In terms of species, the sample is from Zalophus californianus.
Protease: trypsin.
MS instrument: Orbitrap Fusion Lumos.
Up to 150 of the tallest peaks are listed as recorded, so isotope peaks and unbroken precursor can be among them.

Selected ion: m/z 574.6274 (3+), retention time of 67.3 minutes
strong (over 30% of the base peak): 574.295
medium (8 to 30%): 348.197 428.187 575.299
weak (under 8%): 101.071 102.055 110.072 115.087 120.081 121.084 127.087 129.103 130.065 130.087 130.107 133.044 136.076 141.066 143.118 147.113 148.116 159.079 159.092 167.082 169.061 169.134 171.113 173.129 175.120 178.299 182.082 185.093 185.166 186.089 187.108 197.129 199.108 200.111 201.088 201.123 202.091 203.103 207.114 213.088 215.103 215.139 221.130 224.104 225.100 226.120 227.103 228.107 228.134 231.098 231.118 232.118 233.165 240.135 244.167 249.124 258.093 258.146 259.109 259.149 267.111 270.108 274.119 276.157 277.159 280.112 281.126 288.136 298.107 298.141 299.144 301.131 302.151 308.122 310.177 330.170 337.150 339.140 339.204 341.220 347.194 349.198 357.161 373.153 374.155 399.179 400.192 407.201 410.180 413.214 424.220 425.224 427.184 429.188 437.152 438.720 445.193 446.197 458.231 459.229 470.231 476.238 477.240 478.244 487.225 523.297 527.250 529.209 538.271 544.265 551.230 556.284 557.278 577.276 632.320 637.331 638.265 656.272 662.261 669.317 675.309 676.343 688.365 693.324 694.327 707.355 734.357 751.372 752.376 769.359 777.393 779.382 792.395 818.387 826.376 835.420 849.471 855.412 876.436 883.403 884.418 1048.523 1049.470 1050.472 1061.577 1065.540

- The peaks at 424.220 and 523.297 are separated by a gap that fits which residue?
  Delta = 99.077; match: valine (V) (residue mass 99.068).

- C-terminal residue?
  Lysine [K].

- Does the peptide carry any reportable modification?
  No modification to report.

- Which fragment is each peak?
  y1 +K = 147.113, y2 +Y = 310.177, y3 +N = 424.220, y4 +V = 523.297, y5 +N = 637.331, y6 +N = 751.372, y9 +NSL = 1065.540, b2 +DV = 215.103, b4 +TE = 445.193, b5 +V = 544.265, y1-H2O = 129.103, y1-NH3 = 130.087, y3-NH3 = 407.201, y6-NH3 = 734.357, y9-NH3 = 1048.523, b3-H2O = 298.141, b4-H2O = 427.184, a2 = 187.108, imm(E) = 102.055, imm(Y) = 136.076, y1-H2O M+1 = 130.107, y1 M+1 = 148.116, y3 M+1 = 425.224, y6 M+1 = 752.376

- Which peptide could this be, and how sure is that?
  DVTEVINSLNNVNYK
Posterior probability: 99%
Could also be: none in contention
Likely co-fragmented peptide: C[Carbamidomethyl]FEPQLLQFFHEK (3+), giving y2 = 276.157, y3 = 413.214, b3 = 437.152, b5 = 662.261, y5 = 707.355, y8 = 1061.577